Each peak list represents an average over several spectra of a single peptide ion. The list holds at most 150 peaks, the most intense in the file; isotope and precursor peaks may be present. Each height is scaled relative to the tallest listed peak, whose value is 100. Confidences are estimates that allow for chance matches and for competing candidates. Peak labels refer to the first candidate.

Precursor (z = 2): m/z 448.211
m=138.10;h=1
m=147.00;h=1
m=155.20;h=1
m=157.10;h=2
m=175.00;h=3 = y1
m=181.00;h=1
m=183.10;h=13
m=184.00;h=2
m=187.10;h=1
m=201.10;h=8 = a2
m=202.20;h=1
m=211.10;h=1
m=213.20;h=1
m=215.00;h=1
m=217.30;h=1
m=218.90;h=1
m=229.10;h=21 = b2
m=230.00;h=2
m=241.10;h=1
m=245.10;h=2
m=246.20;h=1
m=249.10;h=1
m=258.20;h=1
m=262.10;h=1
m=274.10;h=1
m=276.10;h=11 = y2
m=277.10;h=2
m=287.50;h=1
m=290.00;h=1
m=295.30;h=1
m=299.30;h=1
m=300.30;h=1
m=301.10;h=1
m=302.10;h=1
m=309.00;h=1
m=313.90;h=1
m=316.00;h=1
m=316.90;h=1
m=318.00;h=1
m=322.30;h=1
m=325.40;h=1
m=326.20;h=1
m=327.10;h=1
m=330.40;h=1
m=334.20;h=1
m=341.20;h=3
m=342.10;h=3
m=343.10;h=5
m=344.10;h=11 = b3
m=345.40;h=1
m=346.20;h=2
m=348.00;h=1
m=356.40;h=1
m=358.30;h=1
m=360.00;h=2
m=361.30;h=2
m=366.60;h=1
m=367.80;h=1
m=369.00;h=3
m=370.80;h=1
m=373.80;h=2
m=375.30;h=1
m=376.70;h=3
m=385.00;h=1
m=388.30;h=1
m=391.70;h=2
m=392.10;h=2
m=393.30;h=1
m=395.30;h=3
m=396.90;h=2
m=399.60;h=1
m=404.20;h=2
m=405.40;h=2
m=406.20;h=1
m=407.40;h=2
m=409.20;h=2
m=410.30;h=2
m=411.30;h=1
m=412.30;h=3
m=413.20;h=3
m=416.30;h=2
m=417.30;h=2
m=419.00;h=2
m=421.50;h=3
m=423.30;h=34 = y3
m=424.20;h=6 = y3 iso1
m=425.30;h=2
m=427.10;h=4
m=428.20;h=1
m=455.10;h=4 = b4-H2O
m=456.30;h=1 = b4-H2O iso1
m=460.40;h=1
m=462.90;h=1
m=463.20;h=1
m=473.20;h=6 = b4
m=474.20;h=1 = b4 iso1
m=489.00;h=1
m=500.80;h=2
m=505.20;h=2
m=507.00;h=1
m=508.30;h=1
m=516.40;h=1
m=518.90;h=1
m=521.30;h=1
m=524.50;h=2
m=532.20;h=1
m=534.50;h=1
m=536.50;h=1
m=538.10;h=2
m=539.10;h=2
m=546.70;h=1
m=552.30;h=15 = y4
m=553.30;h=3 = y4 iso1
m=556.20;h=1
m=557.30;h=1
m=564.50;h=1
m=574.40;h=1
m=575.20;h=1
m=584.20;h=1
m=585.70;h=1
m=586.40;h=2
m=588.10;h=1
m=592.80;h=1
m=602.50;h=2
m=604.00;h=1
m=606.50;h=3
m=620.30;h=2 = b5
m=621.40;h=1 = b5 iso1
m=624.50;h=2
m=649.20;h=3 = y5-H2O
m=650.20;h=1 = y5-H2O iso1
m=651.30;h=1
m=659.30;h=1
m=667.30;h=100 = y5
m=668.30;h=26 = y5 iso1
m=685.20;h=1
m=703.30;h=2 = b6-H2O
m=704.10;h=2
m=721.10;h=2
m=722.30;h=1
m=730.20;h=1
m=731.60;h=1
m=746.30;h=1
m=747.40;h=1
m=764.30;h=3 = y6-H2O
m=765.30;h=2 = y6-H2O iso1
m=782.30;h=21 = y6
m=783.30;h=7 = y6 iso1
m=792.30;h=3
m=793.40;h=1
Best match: LDDEFTR 99%
Calculated monoisotopic mass: 894.4083 Da | Explained intensity: 61% | Cleavages seen: 6 of 6 | From protein: Eukaryotic translation initiation factor 3 subunit C (nip1, O14164) | Position in protein: 458-464 | Order taken from the database: none

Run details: Sample from Schizosaccharomyces pombe. MS/MS fragmentation: CID. The fragment scans are low resolution (about ±0.5 m/z).